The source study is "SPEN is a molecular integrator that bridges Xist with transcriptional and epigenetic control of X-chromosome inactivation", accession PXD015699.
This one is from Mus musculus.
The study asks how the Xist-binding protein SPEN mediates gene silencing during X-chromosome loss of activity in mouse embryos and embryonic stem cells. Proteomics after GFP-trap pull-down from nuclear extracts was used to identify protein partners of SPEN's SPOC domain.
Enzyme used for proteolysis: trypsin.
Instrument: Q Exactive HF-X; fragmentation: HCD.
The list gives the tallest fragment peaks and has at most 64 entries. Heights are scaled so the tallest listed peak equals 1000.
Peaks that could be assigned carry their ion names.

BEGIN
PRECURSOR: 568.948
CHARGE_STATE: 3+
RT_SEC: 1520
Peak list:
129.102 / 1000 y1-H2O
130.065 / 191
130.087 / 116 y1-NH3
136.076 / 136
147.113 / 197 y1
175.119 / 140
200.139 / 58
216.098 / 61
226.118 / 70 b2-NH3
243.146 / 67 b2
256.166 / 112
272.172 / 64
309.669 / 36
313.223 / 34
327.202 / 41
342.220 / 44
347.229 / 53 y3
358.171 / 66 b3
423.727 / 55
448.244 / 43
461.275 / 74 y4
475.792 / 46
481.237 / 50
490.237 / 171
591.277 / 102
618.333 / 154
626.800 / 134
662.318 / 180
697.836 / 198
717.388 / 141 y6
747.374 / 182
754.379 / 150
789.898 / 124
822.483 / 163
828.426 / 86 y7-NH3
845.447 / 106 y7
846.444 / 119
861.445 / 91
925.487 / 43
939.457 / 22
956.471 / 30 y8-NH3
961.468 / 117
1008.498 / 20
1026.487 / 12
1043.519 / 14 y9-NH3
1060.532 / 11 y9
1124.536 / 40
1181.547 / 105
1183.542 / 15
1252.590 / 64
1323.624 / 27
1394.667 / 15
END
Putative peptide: NKDWTSQQQQNSIK
How sure: confident, 99%
Elemental formula: C71H113N23O26
Calculated monoisotopic mass: 1703.8227 Da
Bond coverage: 8 of 13
Observed mass: 1703.822 Da
Order not fixed by the main ion series: N1-K2, W4-T5, S6-Q7, S12-I13
Apparently also in the isolation window: KALAAAGYDVEKNNSR/3 at m/z 569.63, with y1 175.12; b2 200.14; b3 313.22; y4 490.24; y5 618.33; y6 747.37; y7 846.44; b9 861.45; y8 961.47; y9 1124.54; y10 1181.55; y11 1252.59; y12 1323.62; y13 1394.67